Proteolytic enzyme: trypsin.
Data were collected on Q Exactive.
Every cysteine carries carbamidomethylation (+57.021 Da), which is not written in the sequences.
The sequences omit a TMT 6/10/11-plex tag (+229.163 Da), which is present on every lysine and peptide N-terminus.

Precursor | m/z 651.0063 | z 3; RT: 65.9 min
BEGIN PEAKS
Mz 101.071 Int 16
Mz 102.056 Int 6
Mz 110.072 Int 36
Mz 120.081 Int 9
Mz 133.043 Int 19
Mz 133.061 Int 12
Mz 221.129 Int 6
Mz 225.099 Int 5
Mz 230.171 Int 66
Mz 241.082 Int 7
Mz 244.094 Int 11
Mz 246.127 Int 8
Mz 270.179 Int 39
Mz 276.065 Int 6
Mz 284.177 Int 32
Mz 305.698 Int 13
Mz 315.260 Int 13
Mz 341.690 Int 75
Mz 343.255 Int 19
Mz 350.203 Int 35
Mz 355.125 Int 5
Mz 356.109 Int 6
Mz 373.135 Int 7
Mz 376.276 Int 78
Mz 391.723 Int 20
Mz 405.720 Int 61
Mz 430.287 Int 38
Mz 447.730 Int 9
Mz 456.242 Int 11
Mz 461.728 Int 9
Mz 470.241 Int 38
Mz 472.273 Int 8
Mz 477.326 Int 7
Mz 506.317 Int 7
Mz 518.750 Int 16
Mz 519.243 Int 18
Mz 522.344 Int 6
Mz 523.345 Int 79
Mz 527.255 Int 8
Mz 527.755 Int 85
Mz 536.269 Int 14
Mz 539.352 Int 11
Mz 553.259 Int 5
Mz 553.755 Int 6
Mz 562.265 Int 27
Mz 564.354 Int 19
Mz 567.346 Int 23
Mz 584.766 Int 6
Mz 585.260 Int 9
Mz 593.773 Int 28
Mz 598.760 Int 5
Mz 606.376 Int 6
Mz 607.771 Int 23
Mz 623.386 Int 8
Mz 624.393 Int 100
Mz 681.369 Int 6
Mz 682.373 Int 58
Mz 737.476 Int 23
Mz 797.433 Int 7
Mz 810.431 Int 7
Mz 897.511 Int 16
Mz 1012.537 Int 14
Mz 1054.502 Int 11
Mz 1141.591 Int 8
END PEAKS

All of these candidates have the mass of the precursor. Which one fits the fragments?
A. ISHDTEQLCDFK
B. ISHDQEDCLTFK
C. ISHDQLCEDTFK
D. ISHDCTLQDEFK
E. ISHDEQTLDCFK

B, ISHDQEDCLTFK. Matched b and y ion counts: 9 for A, 18 for B, 12 for C, 8 for D and 11 for E.

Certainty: almost certain, 99%
Peaks accounted for:
101.071  immonium Q
102.056  immonium E
110.072  immonium H
120.081  immonium F
133.043  immonium C(cam)
225.099  int(SH)
230.171  whole tag
244.094  int(DQ)
276.065  int(DC)
284.177  b3 2+
315.260  a1
341.690  b4 2+
343.255  b1
355.125  int(DQE-H2O)
373.135  int(DQE)
376.276  y1
405.720  b5 2+
430.287  b2
461.728  b6-NH3 2+
470.241  b6 2+
506.317  y2-NH3
518.750  b7-H2O 2+
519.243  b7-NH3 2+
523.345  y2
527.755  b7 2+
539.352  a3
567.346  b3
598.760  b8-H2O 2+
606.376  y3-H2O
607.771  b8 2+
624.393  y3
682.373  b4
737.476  y4
810.431  b5
897.511  y5
1012.537  y6
1054.502  b7